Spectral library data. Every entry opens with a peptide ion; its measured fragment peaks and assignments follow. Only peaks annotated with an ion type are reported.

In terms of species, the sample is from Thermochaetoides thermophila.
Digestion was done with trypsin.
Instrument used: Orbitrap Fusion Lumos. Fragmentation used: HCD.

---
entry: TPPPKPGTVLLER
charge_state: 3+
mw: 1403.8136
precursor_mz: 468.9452
mzs: [181.097, 195.113, 199.108, 226.155, 278.150, 296.161, 304.162, 323.208, 375.201, 402.912, 417.246, 420.261, 433.758, 435.263, 442.764, 506.811, 530.330, 555.338, 578.330, 594.859, 603.865, 629.399, 652.391, 730.446, 787.468, 866.510, 884.520, 1012.615, 1109.667]
intensities: [2, 4, 13, 20, 2, 1, 3, 11, 2, 6, 11, 1, 2, 13, 6, 7, 15, 10, 2, 5, 100, 5, 2, 2, 5, 3, 63, 7, 9]
label: ["b2-H2O", "internal PP", "b2", "internal PK", "b3-H2O", "b3", "y2", "internal PPK", "b4-H2O", "y11+++", "y3", "internal PPPK", "y8-H2O++", "y12+++", "y8++", "y9++", "y4", "y10++", "internal PPKPGT", "y11-H2O++", "y11++", "y5", "y12++", "y6", "y7", "y8-H2O", "y8", "y9", "y10"]
Est. probability: 0.99

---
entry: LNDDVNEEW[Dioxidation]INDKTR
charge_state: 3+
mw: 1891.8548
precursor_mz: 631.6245
mzs: [200.139, 211.107, 228.134, 276.168, 326.134, 343.161, 345.103, 373.136, 404.261, 441.162, 519.288, 611.788, 625.625, 668.810, 746.414, 775.853, 833.371, 881.878, 882.381, 964.485, 1093.524, 1204.558, 1336.610]
intensities: [18, 45, 100, 23, 25, 18, 43, 20, 56, 23, 44, 22, 19, 52, 59, 21, 19, 27, 42, 34, 27, 18, 53]
label: ["a2", "b2-NH3", "b2", "y2", "b3-NH3", "b3", "internal NDD", "internal NEE", "y3", "b4-NH3", "y4", "y9++", "precursor-H2O+++", "y10++", "y6", "y12++", "y13++", "y14-NH3++", "y14-NH3++ M+1", "y7", "y8", "y9-H2O", "y10"]
Est. probability: 0.90

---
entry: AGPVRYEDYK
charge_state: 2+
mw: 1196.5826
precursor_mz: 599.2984
mzs: [292.165, 293.150, 310.176, 425.204, 481.287, 535.269, 563.779, 717.310, 745.396, 760.361, 773.392, 888.418, 1051.486]
intensities: [4, 2, 47, 2, 2, 4, 3, 2, 3, 3, 6, 100, 12]
label: ["y2-H2O", "y2-NH3", "y2", "y3", "b5", "y8++", "y9++", "y5", "a7", "internal PVRYED", "b7", "b8", "b9"]
Est. probability: 0.99

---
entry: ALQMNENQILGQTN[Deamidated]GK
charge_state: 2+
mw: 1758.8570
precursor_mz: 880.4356
mzs: [185.128, 204.134, 313.188, 319.161, 420.209, 605.288, 718.373, 779.864, 831.453, 1073.558, 1316.651, 1424.676, 1447.679]
intensities: [36, 28, 51, 34, 39, 100, 87, 19, 33, 43, 50, 32, 35]
label: ["b2", "y2", "b3", "y3", "y4", "y6", "y7", "y14-NH3++", "y8", "y10", "y12", "b13-NH3", "y13"]
Est. probability: 0.99

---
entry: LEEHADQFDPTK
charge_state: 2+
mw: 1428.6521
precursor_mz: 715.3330
mzs: [199.107, 209.103, 215.139, 230.150, 239.114, 243.134, 248.160, 249.098, 267.109, 324.130, 327.203, 338.146, 345.213, 378.140, 396.151, 453.173, 460.240, 481.240, 509.235, 529.748, 552.277, 580.272, 585.264, 594.270, 607.308, 649.786, 658.791, 695.299, 706.327, 718.341, 735.369, 823.357, 850.393, 921.430, 970.424, 1058.488, 1067.440, 1068.427, 1085.452, 1169.517, 1187.530, 1265.542, 1283.553]
intensities: [11, 8, 16, 4, 2, 15, 18, 9, 14, 5, 9, 4, 100, 3, 3, 3, 10, 11, 17, 24, 7, 15, 11, 12, 5, 6, 7, 15, 6, 5, 8, 13, 22, 43, 9, 18, 3, 4, 60, 3, 11, 2, 3]
label: ["internal PT", "internal HA", "a2", "y2-H2O", "internal EH-CO", "b2", "y2", "internal EH-H2O", "internal EH", "internal HAD", "y3-H2O", "internal EHA", "y3", "internal EEH-H2O", "internal EEH", "internal EHAD", "y4", "a4", "b4", "y9++", "a5", "b5", "y10-H2O++", "y10++", "y5", "y11-H2O++", "y11++", "b6", "precursor-H2O++", "y6-NH3", "y6", "b7", "y7", "y8", "b8", "y9", "b9-H2O", "b9-NH3", "b9", "y10-H2O", "y10", "b11-H2O", "b11"]
Est. probability: 0.99